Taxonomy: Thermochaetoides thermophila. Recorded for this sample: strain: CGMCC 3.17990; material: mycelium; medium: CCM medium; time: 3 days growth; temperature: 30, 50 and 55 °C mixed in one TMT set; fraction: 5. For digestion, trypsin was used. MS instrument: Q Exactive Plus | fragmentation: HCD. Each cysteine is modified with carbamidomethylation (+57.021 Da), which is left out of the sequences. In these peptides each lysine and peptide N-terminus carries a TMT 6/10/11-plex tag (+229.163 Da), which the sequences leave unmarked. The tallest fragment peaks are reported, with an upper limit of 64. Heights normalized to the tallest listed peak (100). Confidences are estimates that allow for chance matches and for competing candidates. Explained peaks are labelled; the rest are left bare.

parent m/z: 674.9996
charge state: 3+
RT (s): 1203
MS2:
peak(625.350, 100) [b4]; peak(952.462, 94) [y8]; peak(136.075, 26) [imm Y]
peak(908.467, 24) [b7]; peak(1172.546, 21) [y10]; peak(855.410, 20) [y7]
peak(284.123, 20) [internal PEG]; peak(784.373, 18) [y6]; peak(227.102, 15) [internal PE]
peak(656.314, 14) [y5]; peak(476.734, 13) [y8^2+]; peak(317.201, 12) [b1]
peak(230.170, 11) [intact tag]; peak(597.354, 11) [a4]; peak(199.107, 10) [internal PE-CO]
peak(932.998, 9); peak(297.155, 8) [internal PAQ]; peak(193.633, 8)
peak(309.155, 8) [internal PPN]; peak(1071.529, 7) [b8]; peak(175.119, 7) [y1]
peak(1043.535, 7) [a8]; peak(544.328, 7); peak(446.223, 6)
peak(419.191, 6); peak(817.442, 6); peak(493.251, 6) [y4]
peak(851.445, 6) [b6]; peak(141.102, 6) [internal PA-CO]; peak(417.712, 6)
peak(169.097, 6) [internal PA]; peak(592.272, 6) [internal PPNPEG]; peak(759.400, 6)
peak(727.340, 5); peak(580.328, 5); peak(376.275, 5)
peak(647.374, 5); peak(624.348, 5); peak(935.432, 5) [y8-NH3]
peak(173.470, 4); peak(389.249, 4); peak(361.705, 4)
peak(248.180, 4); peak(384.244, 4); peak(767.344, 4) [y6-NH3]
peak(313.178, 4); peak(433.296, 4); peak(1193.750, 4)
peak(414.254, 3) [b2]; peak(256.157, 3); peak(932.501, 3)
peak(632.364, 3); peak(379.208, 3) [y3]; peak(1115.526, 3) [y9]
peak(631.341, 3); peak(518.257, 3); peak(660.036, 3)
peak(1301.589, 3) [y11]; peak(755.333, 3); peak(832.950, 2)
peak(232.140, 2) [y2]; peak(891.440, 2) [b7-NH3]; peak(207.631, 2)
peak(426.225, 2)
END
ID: SPPNPEGYPAQYNFGR
Confidence in the match: 0.99
Other contenders: none
Modifications: only the fixed ones
Chemical formula: C89[13C]4H132N23[15N]O27
Precursor error: -1.4 ppm
Explained intensity: 78%
Bond coverage: 14 of 15
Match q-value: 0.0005
From protein: cAMP-dependent protein kinase regulatory subunit (CTHT_0052350, G0SDM9)
Order not fixed by the main ion series: P3-N4